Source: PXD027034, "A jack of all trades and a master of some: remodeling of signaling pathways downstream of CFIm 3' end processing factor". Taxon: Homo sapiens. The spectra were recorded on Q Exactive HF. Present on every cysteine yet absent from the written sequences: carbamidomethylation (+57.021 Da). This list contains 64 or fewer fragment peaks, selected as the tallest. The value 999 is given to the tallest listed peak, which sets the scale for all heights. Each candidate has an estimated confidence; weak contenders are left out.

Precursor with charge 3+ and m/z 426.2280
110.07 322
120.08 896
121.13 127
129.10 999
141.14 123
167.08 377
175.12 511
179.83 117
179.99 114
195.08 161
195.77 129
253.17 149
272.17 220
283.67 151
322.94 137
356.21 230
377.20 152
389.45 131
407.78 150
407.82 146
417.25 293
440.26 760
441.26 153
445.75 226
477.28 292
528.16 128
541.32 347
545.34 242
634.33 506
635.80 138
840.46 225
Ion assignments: 175.12 [y1 +R], 417.25 [y3 +LE], 545.34 [y4 +K], 356.21 [y6-H3PO4^2+], 840.46 [y7-H3PO4], 477.28 [y8-H3PO4^2+], 541.32 [y9-H3PO4^2+]
Best hit: PKIES[+79.9663]PKLER, 99%
Matched intensity: 25%
Bond coverage: 3 of 9
Protein match: Heat shock protein 105 kDa (HSPH1, Q92598)
Taxon: Homo sapiens
Precursor neutral mass: 1275.662 Da
Order taken from the database: P1-P6, L8-E9